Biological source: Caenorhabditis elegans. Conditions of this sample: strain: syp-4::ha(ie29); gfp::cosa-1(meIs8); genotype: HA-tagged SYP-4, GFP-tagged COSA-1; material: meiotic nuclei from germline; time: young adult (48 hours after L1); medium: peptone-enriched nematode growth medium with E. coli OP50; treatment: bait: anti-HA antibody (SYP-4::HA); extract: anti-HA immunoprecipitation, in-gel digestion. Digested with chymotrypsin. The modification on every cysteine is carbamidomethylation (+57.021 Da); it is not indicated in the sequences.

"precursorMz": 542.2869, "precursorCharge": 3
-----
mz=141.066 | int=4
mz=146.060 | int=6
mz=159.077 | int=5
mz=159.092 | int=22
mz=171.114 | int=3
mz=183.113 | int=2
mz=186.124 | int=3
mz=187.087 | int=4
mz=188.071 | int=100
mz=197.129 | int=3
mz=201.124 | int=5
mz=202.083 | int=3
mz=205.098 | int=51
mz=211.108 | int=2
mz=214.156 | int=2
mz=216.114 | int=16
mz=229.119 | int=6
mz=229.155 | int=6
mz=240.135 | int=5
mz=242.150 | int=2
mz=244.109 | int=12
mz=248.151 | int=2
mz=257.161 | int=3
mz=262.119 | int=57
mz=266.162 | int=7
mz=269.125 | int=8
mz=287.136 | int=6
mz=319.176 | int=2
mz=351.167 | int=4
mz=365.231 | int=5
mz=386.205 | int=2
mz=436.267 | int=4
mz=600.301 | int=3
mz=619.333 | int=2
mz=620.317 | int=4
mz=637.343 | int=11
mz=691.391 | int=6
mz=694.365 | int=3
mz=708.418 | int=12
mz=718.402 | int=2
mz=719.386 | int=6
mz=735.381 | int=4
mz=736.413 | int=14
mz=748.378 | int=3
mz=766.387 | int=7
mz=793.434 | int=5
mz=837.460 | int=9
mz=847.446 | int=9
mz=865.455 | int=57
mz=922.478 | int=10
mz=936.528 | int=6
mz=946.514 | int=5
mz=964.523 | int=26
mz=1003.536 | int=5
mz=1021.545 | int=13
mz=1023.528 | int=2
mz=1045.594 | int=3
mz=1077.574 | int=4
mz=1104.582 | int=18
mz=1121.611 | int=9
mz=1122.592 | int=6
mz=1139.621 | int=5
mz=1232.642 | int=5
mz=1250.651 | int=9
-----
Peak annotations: y1 +W 205.098 | y2 +G 262.119 | b2 +HK 266.162 | b3 +V 365.231 | b4 +A 436.267 | b6 +SN 637.343 | b6 2+ 319.176 | b7 +V 736.413 | b8 +E 865.455 | b9 +V 964.523 | b10 +G 1021.545 | b11 +T 1122.592 | b12 +Q 1250.651 | y1-H2O 187.087 | y2-H2O 244.109 | b2-H2O 248.151 | b6-H2O 619.333 | b6-NH3 620.317 | b7-H2O 718.402 | b7-NH3 719.386 | b8-H2O 847.446 | b9-H2O 946.514 | b10-H2O 1003.536 | b11-H2O 1104.582 | b12-H2O 1232.642 | a7 708.418 | a8 837.460 | a9 936.528 | int. AS-H2O 141.066 | int. AS 159.077 | int. VA 171.114 | int. VE-CO 201.124 | int. SN 202.083 | int. VE-H2O 211.108 | int. QL-CO 214.156 | int. VE 229.119 | int. QL 242.150 | int. GTQ-H2O 269.125 | int. GTQ 287.136 | int. VGTQ 386.205 | immonium W 159.092
Candidate peptides:
#1 HKVASNVEVGTQLGW | 99%
Monoisotopic mass: 1623.8369 Da
Share of listed intensity explained: 67%
Backbone bonds with an ion: 12 of 14
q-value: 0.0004
Protein match: Probable voltage-dependent anion-selective channel (vdac-1, Q21752)
Neutral mass: 1623.839 Da
Residues the ladder does not order: H1-K2, S5-N6